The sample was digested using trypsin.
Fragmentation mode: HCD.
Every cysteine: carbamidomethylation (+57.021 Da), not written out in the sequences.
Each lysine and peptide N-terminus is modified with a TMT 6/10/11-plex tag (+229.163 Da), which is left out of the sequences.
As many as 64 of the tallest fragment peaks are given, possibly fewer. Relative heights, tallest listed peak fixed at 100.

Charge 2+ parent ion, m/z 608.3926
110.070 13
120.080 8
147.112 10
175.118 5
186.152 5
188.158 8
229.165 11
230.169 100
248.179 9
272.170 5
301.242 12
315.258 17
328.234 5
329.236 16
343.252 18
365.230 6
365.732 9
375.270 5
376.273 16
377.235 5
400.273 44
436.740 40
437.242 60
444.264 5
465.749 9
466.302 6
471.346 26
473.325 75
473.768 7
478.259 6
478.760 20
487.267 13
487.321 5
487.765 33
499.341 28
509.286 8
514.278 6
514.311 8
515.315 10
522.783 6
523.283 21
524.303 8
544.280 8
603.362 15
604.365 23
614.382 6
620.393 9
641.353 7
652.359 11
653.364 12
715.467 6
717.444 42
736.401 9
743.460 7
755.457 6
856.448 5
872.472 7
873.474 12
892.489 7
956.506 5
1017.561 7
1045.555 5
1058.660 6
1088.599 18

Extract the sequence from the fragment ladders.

The precursor, m/z 608.3926 with charge state 2+, has neutral mass 1214.771 Da.

y series, reading in from the C-terminus, initial value water plus a proton (19.018):
y1 376.273: +357.255 = K(+229.16)
y2 473.325: +97.052 = P
y3 620.393: +147.068 = F
y4 717.444: +97.051 = P
Remaining mass between the last y ion and MH+: 498.33 = a gap, perhaps L/I + R, after taking off the terminal +229.16

The b series goes from the N-terminus, and its starting value is a proton (1.007):
b1 343.252: +342.245 = L/I with the terminal +229.16
b2 400.273: +57.021 = G
b3 499.341: +99.068 = V
b5 743.460: +244.119 = a gap, perhaps F + P, or L/I + M
Remainder from the last b ion to MH+ minus water: 454.31 = a gap, perhaps K(+229.16) + P

The matched peptide is IGVPFPK, calculated mass 1214.779 Da. The steps do not tell L from I, so the letters chosen there are not shown by the ladders.

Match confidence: near certain
Ions assigned: y1 (376.273); y2 (473.325); y3 (620.393); y4 (717.444); b1 (343.252); b2 (400.273); b3 (499.341); b5 (743.460); y3-NH3 (603.362); a1 (315.258); a3 (471.346); a5 (715.467); imm(F) (120.080); whole tag (230.169)